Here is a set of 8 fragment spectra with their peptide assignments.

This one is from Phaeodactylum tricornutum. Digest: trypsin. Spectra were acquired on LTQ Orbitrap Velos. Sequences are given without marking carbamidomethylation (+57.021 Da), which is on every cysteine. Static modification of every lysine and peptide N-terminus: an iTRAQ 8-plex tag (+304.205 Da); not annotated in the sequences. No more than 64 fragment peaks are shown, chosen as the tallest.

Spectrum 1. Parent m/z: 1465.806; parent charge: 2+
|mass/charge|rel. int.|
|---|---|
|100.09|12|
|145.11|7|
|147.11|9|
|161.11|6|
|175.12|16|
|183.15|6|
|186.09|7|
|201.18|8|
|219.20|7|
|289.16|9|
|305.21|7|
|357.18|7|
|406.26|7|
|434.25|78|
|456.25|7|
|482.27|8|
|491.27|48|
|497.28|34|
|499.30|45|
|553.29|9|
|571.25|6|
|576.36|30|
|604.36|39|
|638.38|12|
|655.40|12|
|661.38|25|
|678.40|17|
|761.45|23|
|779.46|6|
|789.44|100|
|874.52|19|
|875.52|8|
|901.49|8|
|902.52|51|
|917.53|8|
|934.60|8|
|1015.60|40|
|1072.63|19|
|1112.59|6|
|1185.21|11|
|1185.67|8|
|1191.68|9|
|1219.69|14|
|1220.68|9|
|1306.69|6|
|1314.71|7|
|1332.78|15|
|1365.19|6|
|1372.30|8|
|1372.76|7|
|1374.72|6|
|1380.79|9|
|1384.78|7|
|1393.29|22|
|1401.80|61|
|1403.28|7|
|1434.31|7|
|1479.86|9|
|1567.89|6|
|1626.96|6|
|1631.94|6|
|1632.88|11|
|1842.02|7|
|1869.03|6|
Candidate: EGLGQIIGFIFFLEM(+15.99)IM(+15.99)RPIGGR
How sure: firm
Molecular formula: C128[13C]7H216N33[15N]O34S2
Taxon: Phaeodactylum tricornutum
Peak labels: y1 (175.12), y3 (289.16), y5 (499.30), y6 (655.40), y21^2 (1220.68), b1 (434.25), b2 (491.27), b3 (604.36), b4 (661.38), b5 (789.44), b6 (902.52), b7 (1015.60), b8 (1072.63), b9 (1219.69), b10 (1332.78), b11 (1479.86), b14 (1869.03), y5-NH3 (482.27), y6-NH3 (638.38), a1 (406.26), a3 (576.36), a5 (761.45), a6 (874.52), GQ internal (186.09), tag ion (305.21)

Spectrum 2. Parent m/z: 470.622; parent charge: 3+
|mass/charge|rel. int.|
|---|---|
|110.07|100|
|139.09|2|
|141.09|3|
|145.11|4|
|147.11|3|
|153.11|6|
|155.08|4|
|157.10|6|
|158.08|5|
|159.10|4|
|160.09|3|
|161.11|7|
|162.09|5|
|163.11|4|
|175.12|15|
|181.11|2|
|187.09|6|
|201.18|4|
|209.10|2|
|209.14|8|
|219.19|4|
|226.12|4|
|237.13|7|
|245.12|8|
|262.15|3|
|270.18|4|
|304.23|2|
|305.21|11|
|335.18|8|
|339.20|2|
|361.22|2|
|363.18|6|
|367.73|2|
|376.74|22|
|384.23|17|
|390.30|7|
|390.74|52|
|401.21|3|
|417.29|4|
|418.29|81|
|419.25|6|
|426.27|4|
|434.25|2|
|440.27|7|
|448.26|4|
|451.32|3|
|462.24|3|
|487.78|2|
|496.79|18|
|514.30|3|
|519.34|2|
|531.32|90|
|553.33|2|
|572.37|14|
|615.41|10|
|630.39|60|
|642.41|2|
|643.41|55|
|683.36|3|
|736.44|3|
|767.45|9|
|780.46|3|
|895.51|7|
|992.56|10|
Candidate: IPGAHVIGVSR
How sure: firm
Molecular formula: C56[13C]7H108N19[15N]O16
Taxon: Phaeodactylum tricornutum
Peak labels: y1 (175.12), y2 (262.15), y3 (361.22), y5 (531.32), y6 (630.39), y7 (767.45), y7^2 (384.23), y9 (895.51), y9^2 (448.26), y10 (992.56), y10^2 (496.79), b1 (418.29), b3 (572.37), b4 (643.41), b5 (780.46), b5^2 (390.74), b6^2 (440.27), y2-NH3 (245.12), y4-NH3 (401.21), y5-NH3 (514.30), y10-H2O^2 (487.78), a1 (390.30), a4 (615.41), PG internal (155.08), GV internal (157.10), AH-CO internal (181.11), AH internal (209.10), HV-CO internal (209.14), PGA internal (226.12), HV internal (237.13), VIG internal (270.18), PGAH internal (363.18), PGAHV internal (462.24), Imm-H (110.07), tag ion (305.21)

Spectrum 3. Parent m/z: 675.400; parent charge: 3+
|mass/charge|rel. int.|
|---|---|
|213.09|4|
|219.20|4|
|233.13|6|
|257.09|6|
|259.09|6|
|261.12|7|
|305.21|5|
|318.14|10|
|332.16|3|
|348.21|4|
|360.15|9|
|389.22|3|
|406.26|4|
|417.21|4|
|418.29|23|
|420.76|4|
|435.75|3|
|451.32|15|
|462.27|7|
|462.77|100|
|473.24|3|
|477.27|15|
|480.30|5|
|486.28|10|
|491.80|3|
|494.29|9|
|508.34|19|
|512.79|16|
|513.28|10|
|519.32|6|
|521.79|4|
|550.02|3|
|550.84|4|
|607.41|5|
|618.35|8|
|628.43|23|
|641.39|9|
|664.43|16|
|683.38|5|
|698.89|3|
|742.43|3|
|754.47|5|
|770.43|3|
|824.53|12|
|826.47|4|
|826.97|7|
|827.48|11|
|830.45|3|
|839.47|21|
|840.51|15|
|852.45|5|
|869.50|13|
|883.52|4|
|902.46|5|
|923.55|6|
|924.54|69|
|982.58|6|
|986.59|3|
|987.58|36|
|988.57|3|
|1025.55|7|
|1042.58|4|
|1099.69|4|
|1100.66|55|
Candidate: IPIPDFIPYGVGK
How sure: firm
Molecular formula: C84[13C]14H154N20[15N]2O23
Taxon: Phaeodactylum tricornutum
Peak labels: y1 (451.32), y2 (508.34), y3 (607.41), y4 (664.43), y5 (827.48), y6 (924.54), y6^2 (462.77), y7^2 (519.32), y10^2 (698.89), b1 (418.29), b3 (628.43), b5 (840.51), b6 (987.58), b7 (1100.66), PD internal (213.09), PY-CO internal (233.13), PY internal (261.12), PYG internal (318.14), PDF internal (360.15), PYGV internal (417.21), IPDF internal (473.24), tag ion (305.21)

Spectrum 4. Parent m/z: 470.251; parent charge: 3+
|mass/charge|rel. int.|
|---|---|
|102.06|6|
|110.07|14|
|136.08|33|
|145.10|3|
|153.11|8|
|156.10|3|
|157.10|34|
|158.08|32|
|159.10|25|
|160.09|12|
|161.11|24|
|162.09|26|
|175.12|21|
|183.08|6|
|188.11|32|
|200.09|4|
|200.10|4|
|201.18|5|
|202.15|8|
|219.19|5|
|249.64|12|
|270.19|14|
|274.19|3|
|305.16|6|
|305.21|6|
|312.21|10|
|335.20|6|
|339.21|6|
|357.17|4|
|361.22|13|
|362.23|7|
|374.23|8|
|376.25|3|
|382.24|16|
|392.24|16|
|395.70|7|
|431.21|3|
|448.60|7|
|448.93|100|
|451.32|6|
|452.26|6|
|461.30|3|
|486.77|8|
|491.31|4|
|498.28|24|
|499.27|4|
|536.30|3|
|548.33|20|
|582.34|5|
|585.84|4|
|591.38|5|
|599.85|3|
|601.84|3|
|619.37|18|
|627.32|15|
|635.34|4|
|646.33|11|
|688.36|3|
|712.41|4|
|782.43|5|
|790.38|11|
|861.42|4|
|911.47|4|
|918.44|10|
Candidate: SVGAYEHSVR
How sure: firm
Molecular formula: C54[13C]7H97N18[15N]O19
Taxon: Phaeodactylum tricornutum
Peak labels: y1 (175.12), y2 (274.19), y3 (361.22), y4 (498.28), y4^2 (249.64), y5 (627.32), y6 (790.38), y6^2 (395.70), y7 (861.42), y7^2 (431.21), y8 (918.44), b1 (392.24), b2 (491.31), b3 (548.33), b4 (619.37), b5 (782.43), b6 (911.47), y5-H2O^2 (305.16), a4 (591.38), Imm-E (102.06), Imm-H (110.07), Imm-Y (136.08), tag ion (305.21)

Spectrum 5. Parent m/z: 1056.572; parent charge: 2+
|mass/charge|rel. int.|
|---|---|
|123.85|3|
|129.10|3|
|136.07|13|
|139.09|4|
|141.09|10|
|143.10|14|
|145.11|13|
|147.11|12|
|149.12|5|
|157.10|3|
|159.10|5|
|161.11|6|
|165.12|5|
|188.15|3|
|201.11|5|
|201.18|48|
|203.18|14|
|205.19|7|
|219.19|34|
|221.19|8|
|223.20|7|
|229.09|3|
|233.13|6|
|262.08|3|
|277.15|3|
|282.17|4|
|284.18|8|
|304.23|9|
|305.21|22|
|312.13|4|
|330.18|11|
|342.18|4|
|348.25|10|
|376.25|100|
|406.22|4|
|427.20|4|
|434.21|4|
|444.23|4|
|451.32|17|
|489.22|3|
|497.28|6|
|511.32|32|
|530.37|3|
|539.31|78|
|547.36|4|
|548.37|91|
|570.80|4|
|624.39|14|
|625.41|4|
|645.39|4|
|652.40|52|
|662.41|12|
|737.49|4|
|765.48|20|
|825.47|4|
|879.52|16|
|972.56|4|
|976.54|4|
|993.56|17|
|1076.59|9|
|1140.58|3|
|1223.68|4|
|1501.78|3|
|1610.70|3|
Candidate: AYLLNNM(+15.99)FYNPK
How sure: firm
Molecular formula: C84[13C]14H150N22[15N]2O25S
Taxon: Phaeodactylum tricornutum
Peak labels: y1 (451.32), y2 (548.37), y3 (662.41), y4 (825.47), b1 (376.25), b2 (539.31), b3 (652.40), b4 (765.48), b5 (879.52), b6 (993.56), y3-NH3 (645.39), b6-NH3 (976.54), b7-CH4SO (1076.59), a1 (348.25), a2 (511.32), a3 (624.39), NN internal (229.09), NM(+15.99) internal (262.08), YL internal (277.15), LNN internal (342.18), Imm-Y (136.07), tag ion (305.21)

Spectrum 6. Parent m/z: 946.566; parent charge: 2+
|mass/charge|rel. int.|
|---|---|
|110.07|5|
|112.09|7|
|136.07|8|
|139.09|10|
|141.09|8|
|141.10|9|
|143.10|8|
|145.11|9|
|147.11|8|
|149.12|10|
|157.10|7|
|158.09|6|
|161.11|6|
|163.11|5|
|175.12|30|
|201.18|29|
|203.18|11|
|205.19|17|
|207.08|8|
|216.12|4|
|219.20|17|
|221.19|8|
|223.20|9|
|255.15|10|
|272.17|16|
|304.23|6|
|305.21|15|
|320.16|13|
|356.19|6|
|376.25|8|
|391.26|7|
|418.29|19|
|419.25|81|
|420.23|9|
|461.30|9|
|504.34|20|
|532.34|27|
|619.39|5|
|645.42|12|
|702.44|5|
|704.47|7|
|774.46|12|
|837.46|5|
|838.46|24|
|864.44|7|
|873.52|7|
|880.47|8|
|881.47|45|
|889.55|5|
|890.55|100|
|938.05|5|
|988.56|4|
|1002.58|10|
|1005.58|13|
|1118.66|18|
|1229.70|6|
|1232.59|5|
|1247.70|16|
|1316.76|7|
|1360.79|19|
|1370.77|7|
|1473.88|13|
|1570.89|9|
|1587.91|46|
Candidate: NLLEIDWKPR
How sure: firm
Molecular formula: C73[13C]14H142N22[15N]2O22
Taxon: Phaeodactylum tricornutum
Peak labels: y1 (175.12), y2 (272.17), y3 (704.47), y4 (890.55), y5 (1005.58), y6 (1118.66), y7 (1247.70), y8 (1360.79), y9 (1473.88), b1 (419.25), b2 (532.34), b3 (645.42), b4 (774.46), b6 (1002.58), y1-NH3 (158.09), y2-NH3 (255.15), y4-NH3 (873.52), y5-NH3 (988.56), y7-H2O (1229.70), a1 (391.26), a2 (504.34), p-NH3^2 (938.05), WK internal (619.39), Imm-R-NH3 (112.09)

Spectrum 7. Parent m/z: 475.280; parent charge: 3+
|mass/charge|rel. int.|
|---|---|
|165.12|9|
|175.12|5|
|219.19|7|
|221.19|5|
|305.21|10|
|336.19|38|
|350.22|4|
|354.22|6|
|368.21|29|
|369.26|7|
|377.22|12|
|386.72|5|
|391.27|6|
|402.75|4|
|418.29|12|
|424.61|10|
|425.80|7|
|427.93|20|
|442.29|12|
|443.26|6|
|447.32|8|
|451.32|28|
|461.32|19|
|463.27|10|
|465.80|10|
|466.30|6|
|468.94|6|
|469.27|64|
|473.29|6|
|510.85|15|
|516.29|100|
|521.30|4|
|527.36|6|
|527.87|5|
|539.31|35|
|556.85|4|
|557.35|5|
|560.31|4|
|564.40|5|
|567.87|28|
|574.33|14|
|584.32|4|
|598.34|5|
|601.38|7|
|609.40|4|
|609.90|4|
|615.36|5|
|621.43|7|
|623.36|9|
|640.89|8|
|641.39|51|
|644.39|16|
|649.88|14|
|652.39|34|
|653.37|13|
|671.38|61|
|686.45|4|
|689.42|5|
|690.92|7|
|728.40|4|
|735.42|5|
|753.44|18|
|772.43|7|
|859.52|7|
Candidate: SFLTPTGQIR
How sure: firm
Molecular formula: C57[13C]7H106N17[15N]O18
Taxon: Phaeodactylum tricornutum
Peak labels: y1 (175.12), y4 (473.29), y5 (574.33), y6 (671.38), y6^2 (336.19), y7 (772.43), y7^2 (386.72), y8^2 (443.26), b2 (539.31), b3 (652.39), b4 (753.44), y6-H2O (653.37), b2-H2O (521.30), b4-H2O (735.42), p-H2O^3 (469.27), tag ion (305.21)

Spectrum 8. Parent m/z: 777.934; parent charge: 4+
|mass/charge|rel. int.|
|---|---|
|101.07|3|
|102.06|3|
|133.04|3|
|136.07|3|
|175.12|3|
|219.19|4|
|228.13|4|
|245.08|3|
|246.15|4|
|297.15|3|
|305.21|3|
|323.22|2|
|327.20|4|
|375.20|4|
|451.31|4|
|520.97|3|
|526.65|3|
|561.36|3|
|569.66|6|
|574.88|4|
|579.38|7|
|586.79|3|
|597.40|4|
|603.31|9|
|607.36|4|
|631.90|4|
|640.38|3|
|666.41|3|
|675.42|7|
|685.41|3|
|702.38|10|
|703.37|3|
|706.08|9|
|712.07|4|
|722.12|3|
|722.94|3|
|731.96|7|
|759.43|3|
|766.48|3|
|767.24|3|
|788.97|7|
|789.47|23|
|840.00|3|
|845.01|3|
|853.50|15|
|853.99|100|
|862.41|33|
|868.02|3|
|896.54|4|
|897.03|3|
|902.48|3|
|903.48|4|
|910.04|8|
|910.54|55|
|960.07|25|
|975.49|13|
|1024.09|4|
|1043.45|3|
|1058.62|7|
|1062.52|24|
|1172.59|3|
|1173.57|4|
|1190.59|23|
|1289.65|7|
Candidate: KNIALNSLDEIVQSLCVDIEAR
How sure: firm
Molecular formula: C120[13C]14H230N36[15N]2O43S
Taxon: Phaeodactylum tricornutum
Peak labels: y1 (175.12), y2 (246.15), y3 (375.20), y5 (603.31), y6 (702.38), y7 (862.41), y8 (975.49), y9 (1062.52), y10 (1190.59), y11 (1289.65), b5^2 (574.88), b6^2 (631.90), b7^2 (675.42), b8^2 (731.96), b9^2 (789.47), b10^2 (853.99), b11^2 (910.54), b12^2 (960.07), b13^2 (1024.09), y10-H2O (1172.59), y10-NH3 (1173.57), y10-H2O^2 (586.79), b7-H2O^2 (666.41), b10-H2O^2 (845.01), b14-H2O^2 (1058.62), NI internal (228.13), DE internal (245.08), Imm-Q (101.07), Imm-E (102.06), Imm-C(cam) (133.04)